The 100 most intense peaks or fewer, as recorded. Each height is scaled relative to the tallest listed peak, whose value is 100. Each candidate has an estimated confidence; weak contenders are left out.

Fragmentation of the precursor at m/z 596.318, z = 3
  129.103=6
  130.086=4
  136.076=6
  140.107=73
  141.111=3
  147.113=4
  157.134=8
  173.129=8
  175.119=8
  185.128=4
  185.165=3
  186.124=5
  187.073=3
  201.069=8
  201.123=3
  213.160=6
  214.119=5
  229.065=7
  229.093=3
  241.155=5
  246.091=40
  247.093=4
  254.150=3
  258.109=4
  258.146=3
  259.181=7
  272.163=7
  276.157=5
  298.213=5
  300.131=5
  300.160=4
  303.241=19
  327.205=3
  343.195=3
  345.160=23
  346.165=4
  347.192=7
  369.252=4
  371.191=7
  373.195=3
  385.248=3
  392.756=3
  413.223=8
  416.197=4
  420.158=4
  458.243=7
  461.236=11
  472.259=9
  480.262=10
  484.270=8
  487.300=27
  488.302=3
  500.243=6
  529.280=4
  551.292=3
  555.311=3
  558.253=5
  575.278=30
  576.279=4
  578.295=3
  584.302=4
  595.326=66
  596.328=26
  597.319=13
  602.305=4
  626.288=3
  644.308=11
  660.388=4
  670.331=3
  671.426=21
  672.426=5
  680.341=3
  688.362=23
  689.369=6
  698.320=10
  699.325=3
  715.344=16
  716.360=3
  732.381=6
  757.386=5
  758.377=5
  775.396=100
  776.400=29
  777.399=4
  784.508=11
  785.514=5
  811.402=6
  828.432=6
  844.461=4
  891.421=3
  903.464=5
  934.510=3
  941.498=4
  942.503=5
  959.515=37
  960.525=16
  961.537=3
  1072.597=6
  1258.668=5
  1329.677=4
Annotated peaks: 147.113 y1 | 276.157 y2 | 347.192 y3 | 461.236 y4 | 575.278 y5 | 688.362 y6 | 775.396 y7 | 959.515 y8 | 480.262 y8²⁺ | 1072.597 y9 | 1258.668 y11 | 246.091 b2 | 345.160 b3 | 458.243 b4 | 529.280 b5 | 644.308 b6 | 715.344 b7 | 828.432 b8 | 129.103 y1-H2O | 130.086 y1-NH3 | 258.146 y2-H2O | 558.253 y5-NH3 | 757.386 y7-H2O | 941.498 y8-H2O | 229.065 b2-NH3 | 698.320 b7-NH3 | 811.402 b8-NH3 | 157.134 int(LA-CO) | 173.129 int(SI-CO) | 185.128 int(LA) | 185.165 int(VL-CO) | 186.124 int(NV-CO) | 187.073 int(AD) | 201.123 int(SI) | 213.160 int(VL) | 214.119 int(NV) | 229.093 int(NN) | 254.150 int(K(prop)S-H2O) | 258.109 int(ADA) | 272.163 int(K(prop)S) | 298.213 int(LK(prop)) | 300.131 int(NNA) | 327.205 int(NVL) | 369.252 int(ALK(prop)) | 371.191 int(LADA) | 247.093 b2 isotope | 346.165 b3 isotope | 576.279 y5 isotope | 689.369 y6 isotope | 699.325 b7-NH3 isotope | 776.400 y7 isotope | 777.399 y7 2nd isotope | 942.503 y8-H2O isotope | 960.525 y8 isotope
Peptide candidates:
  MNVLADALK(prop)SINNAEK (confidence 0.90)
Share of listed intensity explained: 56%
Bonds covered: 14 of 15
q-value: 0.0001
From protein: Small ribosomal subunit protein uS8 (RPS15A, P62244)
Location: 4-19
Organism: Homo sapiens
Order taken from the database: M1-N2

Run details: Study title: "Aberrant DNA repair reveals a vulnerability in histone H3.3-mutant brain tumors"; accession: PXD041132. Source organism: Homo sapiens. The study asks how pediatric glioma histone H3.3 mutations (K27M, G34R, G34V) affect histone modifications alongside aberrant DNA repair. U2OS cells expressing SNAP-tagged wild-type or mutant H3.3 were extracted, and histone bands were profiled for post-translational modifications by label-free LC-MS/MS, with solvent blanks included. Conditions of this sample: strain: U2OS; material: cells (histone gel bands from total extract). The protease used was trypsin. Instrument used: Q Exactive HF. Fragmentation used: HCD.